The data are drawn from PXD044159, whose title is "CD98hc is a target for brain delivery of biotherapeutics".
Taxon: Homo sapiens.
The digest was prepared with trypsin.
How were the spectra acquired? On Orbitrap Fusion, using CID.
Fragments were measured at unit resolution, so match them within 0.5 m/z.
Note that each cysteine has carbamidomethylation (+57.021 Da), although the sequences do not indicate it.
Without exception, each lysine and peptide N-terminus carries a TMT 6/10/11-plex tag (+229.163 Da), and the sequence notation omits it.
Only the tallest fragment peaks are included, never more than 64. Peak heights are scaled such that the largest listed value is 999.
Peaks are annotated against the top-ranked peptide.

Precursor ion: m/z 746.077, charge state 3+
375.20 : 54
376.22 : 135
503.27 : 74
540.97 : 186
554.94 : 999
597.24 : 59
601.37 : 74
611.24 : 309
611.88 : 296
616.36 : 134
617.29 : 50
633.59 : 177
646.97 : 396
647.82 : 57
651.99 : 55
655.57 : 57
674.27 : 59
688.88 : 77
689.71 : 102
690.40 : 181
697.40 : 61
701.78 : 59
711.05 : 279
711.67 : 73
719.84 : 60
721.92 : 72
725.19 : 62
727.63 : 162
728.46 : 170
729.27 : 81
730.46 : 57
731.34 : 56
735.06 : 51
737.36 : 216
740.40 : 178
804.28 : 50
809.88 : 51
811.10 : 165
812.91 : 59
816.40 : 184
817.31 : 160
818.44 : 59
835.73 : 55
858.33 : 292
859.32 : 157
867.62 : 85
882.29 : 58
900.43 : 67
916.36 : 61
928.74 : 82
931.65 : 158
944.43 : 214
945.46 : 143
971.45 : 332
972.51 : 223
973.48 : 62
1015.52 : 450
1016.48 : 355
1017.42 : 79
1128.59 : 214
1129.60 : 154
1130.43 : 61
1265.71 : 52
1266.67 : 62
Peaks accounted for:
y3	375.20
y4	503.27
y5	616.36
y7	816.40
y8	944.43
y9	1015.52
y10	1128.59
y11	1265.71
y11(2+)	633.59
y12(2+)	689.71
b3	601.37
b5	858.33
b6	971.45
b7(2+)	554.94
b8(2+)	611.24
b9(2+)	646.97
b10(2+)	711.05
b12(2+)	811.10
b13(2+)	867.62
b14(2+)	931.65
b10-18(2+)	701.78
b11-18(2+)	737.36
prec-18(3+)	740.40
y5 isotope	617.29
b5 isotope	859.32
y8 isotope	945.46
b6 isotope	972.51
y9 isotope	1016.48
y10 isotope	1129.60
Peptide call: EIEQELHLAQAEIQSLR
Reliability: 0.99
Monoisotopic mass: 2235.2062 Da
Explained intensity: 67%
Backbone bonds with an ion: 10 of 16
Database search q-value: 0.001
Protein match: Coiled-coil domain-containing protein 136 (CCDC136, Q96JN2)
Protein's organism: Homo sapiens
Order taken from the database: E1-E3, Q4-E5, A11-E12, S15-R17